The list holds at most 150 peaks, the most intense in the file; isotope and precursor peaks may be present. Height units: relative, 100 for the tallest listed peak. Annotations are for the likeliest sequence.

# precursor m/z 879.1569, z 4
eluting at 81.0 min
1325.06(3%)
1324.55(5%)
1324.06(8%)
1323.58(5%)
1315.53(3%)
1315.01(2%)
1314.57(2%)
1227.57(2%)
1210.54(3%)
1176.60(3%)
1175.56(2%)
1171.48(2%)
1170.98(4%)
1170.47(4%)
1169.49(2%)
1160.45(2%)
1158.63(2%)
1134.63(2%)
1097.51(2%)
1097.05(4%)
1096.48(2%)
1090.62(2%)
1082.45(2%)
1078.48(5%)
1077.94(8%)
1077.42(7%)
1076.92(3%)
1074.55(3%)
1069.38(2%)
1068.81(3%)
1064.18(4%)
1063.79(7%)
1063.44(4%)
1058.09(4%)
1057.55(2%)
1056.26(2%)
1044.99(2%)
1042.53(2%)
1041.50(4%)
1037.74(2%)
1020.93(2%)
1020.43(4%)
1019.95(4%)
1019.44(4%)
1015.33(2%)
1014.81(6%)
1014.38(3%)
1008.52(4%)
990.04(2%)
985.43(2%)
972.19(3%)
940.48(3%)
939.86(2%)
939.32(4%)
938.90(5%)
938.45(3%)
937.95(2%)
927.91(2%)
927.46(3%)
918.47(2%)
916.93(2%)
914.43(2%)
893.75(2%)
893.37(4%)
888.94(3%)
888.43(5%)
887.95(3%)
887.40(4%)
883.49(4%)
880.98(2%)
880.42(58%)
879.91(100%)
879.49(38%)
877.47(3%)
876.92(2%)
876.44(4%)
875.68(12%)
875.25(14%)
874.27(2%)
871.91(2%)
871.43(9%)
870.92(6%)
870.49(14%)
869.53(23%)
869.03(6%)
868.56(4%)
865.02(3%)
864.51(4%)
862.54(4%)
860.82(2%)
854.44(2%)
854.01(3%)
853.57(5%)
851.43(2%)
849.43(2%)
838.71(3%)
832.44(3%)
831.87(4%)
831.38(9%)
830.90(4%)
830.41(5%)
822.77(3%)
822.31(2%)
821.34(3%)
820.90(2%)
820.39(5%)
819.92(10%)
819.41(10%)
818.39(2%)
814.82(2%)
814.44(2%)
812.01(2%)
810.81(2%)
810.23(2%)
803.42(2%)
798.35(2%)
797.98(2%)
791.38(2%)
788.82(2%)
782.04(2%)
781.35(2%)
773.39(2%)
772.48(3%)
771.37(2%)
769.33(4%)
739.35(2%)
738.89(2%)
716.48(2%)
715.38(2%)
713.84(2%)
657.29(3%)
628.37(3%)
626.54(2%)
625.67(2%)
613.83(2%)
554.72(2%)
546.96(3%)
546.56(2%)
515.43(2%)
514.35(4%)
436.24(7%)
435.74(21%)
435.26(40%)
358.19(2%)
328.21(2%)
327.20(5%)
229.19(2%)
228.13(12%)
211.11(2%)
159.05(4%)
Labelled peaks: none made
Putative IDs: no reliable match

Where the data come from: The sample derives from Homo sapiens. Digestion protease: trypsin. Spectra were recorded on Orbitrap Fusion Lumos using HCD fragmentation. MS2 resolution: low (0.5 m/z tolerance).